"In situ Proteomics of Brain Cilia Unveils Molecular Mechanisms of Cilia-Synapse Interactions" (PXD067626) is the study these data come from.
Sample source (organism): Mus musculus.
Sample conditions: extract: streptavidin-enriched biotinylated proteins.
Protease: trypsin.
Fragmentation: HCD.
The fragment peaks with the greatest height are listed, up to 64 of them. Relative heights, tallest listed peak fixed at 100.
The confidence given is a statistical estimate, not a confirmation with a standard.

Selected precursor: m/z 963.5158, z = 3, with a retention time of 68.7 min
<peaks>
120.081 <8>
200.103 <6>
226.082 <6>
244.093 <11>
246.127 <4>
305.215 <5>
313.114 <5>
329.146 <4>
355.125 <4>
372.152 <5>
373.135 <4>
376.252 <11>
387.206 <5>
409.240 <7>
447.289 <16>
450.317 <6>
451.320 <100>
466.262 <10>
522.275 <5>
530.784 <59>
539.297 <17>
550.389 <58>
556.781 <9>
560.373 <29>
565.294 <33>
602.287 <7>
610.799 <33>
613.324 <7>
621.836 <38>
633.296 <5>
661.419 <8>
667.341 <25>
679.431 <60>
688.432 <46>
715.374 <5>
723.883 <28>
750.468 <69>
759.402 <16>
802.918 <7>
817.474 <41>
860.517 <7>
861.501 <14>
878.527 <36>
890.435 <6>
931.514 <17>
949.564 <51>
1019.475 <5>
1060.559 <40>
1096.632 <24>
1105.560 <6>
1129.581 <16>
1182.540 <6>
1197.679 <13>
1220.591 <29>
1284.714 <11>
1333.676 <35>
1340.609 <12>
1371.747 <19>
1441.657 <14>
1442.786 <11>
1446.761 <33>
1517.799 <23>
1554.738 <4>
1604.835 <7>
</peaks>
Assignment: [TMTpro]-AALQENEC[Carbamidomethyl]LLASSTFAQAEVK[TMTpro] [99%]
Modifications: a TMTpro tag on the N-terminus, carbamidomethylation on C8 and a TMTpro tag on K21; Formula: C113[13C]14H208N28[15N]4O41S; Precursor error: +0.3 ppm; Share of listed intensity explained: 69%; Cleavages seen: 20 of 20; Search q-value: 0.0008; Protein: Leucine-rich PPR motif-containing protein, mitochondrial (Lrpprc, Q6PB66); Protein positions: 492-512; Measured neutral mass: 2887.526 Da; Residues the ladder does not order: none
Peak labels: 451.320 is y1, 750.468 is y4, 679.431 is y3, 550.389 is y2, 949.564 is y6, 688.432 is b4, 817.474 is b5, 1060.559 is b7, 878.527 is y5, 1333.676 is b9, 1446.761 is b10, 1220.591 is b8, 560.373 is b3, 1096.632 is y7, 1517.799 is b11, 1371.747 is y10, 931.514 is b6, 447.289 is b2, 861.501 is y5-NH3, 1197.679 is y8, 376.252 is b1, 1442.786 is y11, 1284.714 is y9, 244.093 is internal EN, 120.081 is F immonium, 661.419 is y3-H2O, 1604.835 is b12, 860.517 is y5-H2O, 200.103 is internal AQ, 226.082 is internal EN-H2O, 387.206 is internal C[Carbamidomethyl]LL, 372.152 is internal QEN, 305.215 is tag ion, 329.146 is internal QAE, 373.135 is internal ENE, 355.125 is internal ENE-H2O